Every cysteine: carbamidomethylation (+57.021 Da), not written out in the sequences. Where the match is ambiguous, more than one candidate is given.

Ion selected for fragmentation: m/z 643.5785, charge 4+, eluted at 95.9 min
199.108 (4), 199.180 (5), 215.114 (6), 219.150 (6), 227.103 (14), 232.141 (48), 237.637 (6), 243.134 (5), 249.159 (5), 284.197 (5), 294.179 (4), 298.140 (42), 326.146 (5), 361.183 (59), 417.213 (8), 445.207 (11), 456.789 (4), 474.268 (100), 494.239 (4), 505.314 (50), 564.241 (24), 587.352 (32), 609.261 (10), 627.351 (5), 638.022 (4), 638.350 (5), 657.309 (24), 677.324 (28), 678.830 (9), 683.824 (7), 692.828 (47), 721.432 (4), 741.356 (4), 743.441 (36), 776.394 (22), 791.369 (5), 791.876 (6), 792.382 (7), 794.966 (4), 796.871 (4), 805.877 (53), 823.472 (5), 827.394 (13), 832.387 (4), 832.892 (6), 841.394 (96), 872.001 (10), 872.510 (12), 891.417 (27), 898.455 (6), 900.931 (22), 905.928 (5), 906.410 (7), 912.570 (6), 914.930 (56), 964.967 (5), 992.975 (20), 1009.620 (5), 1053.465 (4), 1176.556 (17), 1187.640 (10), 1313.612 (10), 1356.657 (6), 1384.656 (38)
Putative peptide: YREDIVN(deam)GLDHAPEAFVGLLEGR (prob. 99%)
Chemical formula: C114H175N31O37; Theoretical neutral mass: 2570.2765 Da; Bonds covered: 15 of 22; Source protein: Oxidoreductase, zinc-binding dehydrogenase family (MXAN_3170, Q1D7K0); Residues: 313-335; Order not shown by the fragments: Y1-D4, G8-D10, V17-G18, G22-R23
Labelled peaks: {"int(PE-CO)": 199.11, "y(2)-NH3": 215.11, "int(PE)": 227.10, "y(2)": 232.14, "y(4)^2+": 237.64, "int(LE)": 243.13, "int(GLL)": 284.20, "y(5)^2+": 294.18, "int(APE)": 298.14, "y(3)": 361.18, "int(PEAF)": 445.21, "y(4)": 474.27, "b(4)": 564.24, "y(5)": 587.35, "y(6)-NH3": 627.35, "b(11)^2+": 657.31, "b(5)": 677.32, "b(12)-H2O^2+": 683.82, "b(12)^2+": 692.83, "b(13)^2+": 741.36, "y(7)": 743.44, "b(6)": 776.39, "b(14)-H2O^2+": 796.87, "b(14)^2+": 805.88, "b(15)-H2O^2+": 832.39, "b(15)-H2O^2+ iso1": 832.89, "b(15)^2+": 841.39, "b(7)": 891.42, "y(17)^2+": 898.46, "b(16)-H2O^2+": 905.93, "b(16)-NH3^2+": 906.41, "b(16)^2+": 914.93, "b(18)^2+": 992.98, "b(10)": 1176.56, "y(11)": 1187.64, "b(11)": 1313.61, "a(12)": 1356.66, "b(12)": 1384.66}

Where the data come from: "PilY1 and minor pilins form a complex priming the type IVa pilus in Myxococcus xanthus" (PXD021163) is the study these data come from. The biological material was derived from Myxococcus xanthus DK 1622. Sample details: strain: DK1622 derivative. Enzymatic digestion was performed using trypsin. The experiment used Q Exactive as its mass spectrometer.